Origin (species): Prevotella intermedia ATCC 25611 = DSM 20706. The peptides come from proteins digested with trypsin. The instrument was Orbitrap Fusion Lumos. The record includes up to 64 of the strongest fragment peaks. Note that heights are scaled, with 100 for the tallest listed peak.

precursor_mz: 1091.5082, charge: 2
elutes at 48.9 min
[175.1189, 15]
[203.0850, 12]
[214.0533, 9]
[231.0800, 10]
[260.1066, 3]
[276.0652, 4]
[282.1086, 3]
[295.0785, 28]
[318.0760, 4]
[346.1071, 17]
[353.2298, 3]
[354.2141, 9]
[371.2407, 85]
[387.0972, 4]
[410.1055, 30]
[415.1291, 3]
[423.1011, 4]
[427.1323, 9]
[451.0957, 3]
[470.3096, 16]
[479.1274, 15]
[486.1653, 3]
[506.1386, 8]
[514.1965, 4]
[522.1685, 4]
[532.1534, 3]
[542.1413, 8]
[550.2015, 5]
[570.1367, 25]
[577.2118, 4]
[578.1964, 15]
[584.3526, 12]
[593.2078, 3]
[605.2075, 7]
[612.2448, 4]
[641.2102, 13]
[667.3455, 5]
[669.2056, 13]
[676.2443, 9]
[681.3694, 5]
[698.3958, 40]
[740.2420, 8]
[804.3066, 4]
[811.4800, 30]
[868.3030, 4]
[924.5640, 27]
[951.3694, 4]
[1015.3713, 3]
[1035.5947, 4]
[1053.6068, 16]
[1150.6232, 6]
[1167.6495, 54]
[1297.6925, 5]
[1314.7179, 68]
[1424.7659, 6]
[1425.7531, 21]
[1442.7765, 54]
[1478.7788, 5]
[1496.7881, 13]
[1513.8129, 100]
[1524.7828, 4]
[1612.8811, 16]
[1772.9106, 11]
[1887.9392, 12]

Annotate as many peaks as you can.
175.1189 y1, 231.0800 b2-CH4SO, 260.1066 internal-C[Carbamidomethyl]V, 276.0652 internal-DC[Carbamidomethyl], 295.0785 b2, 346.1071 b3-CH4SO, 353.2298 y3-H2O, 354.2141 y3-NH3, 371.2407 y3, 410.1055 b3, 423.1011 internal-M[Oxidation]DC[Carbamidomethyl], 470.3096 y4, 506.1386 b4-CH4SO, 522.1685 internal-M[Oxidation]DC[Carbamidomethyl]V, 542.1413 a4, 570.1367 b4, 584.3526 y5, 605.2075 b5-CH4SO, 641.2102 a5, 669.2056 b5, 676.2443 b6-CH4SO, 681.3694 y6-NH3, 698.3958 y6, 740.2420 b6, 804.3066 b7-CH4SO, 811.4800 y7, 868.3030 b7, 924.5640 y8, 951.3694 b8-CH4SO, 1015.3713 b8, 1035.5947 y9-H2O, 1053.6068 y9, 1150.6232 y10-NH3, 1167.6495 y10, 1297.6925 y11-NH3, 1314.7179 y11, 1424.7659 y12-H2O, 1425.7531 y12-NH3, 1442.7765 y12, 1496.7881 y13-NH3, 1513.8129 y13, 1612.8811 y14, 1772.9106 y15, 1887.9392 y16

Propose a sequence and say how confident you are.
M[Oxidation]M[Oxidation]DC[Carbamidomethyl]VAQFNELLNNVPVR (0.99)

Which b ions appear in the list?
b2, b3, b4, b5, b6, b7 and b8.

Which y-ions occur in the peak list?
y1, y3, y4, y5, y6, y7, y8, y9, y10, y11, y12, y13, y14, y15 and y16.